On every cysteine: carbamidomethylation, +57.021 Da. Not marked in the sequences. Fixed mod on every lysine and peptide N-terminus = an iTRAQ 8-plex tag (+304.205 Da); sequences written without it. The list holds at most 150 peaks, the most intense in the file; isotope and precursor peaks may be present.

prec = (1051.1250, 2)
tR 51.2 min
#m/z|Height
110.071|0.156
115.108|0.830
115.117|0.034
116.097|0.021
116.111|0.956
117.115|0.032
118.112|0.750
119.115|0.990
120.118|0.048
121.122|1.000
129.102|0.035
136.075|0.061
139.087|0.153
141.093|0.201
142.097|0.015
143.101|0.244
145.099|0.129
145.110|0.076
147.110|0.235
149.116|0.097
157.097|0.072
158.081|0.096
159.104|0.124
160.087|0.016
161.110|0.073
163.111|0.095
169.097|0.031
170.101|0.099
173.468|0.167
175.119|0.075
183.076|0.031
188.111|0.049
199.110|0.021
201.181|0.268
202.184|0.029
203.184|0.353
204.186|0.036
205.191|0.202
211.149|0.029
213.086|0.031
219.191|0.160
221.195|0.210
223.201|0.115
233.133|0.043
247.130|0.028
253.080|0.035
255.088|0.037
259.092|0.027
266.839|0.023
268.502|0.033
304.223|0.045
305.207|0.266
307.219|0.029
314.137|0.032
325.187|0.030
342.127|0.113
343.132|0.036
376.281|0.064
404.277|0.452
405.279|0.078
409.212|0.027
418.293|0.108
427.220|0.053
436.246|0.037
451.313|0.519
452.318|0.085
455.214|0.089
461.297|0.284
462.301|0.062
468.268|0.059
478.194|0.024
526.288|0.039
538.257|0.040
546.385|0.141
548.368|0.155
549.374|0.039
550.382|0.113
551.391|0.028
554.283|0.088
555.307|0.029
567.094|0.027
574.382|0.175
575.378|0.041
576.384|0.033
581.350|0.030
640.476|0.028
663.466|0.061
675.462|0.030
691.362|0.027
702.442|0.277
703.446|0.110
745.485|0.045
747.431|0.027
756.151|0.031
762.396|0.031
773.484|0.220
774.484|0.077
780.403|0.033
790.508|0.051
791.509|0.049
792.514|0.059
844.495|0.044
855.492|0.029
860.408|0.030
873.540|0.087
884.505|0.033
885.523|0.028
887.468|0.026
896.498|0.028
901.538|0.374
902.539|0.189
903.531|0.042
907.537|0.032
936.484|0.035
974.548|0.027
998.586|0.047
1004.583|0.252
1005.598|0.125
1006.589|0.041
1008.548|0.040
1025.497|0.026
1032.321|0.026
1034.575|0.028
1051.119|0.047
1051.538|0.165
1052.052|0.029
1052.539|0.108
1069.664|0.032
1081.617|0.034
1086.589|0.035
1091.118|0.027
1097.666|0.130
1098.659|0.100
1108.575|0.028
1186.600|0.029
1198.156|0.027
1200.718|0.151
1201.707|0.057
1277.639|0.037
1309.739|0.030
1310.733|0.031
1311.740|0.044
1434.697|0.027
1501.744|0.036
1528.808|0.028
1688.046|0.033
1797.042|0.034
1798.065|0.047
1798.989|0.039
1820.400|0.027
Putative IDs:
- VGLQAQPVPDEIVK (0.99)
Mods: only the fixed ones | Matched intensity: 57% | Bonds covered: 13 of 13
Peak annotations:
ion	m/z
tag reporter	115.108
tag reporter	115.117
tag reporter	116.111
tag reporter	117.115
tag reporter	118.112
tag reporter	119.115
tag reporter	120.118
tag reporter	121.122
QPV internal	325.187
PDE internal	342.127
PDE internal iso1	343.132
a1	376.281
b1	404.277
b1 iso1	405.279
y1	451.313
y1 iso1	452.318
PDEI internal	455.214
b2	461.297
b2 iso1	462.301
a3	546.385
y2	550.382
b3	574.382
y3	663.466
b4	702.442
b4 iso1	703.446
a5	745.485
b5	773.484
b5 iso1	774.484
y4	792.514
a6	873.540
b6-NH3	884.505
b6	901.538
b6 iso1	902.539
y5	907.537
b7	998.586
y6	1004.583
precursor^2	1051.119
a8	1069.664
b8	1097.666
y8	1200.718
b10	1309.739
y9-H2O	1310.733
y9-NH3	1311.740

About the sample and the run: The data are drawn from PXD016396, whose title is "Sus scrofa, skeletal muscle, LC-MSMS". The material is from Sus scrofa domesticus. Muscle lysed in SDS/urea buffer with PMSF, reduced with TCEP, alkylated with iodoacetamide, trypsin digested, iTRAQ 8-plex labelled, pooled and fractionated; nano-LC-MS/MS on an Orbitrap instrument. Recorded for this sample: run type: fraction series; strain: Duroc x Landrace x Large White crossbred; material: longissimus dorsi skeletal muscle; multiplexed diets: control (1.31% lysine), lysine deficiency (0.83% lysine), lysine rescue, pooled reference; fraction: 12. Cleaved with trypsin. Tandem mass spectra were obtained on Orbitrap Fusion by means of HCD fragmentation.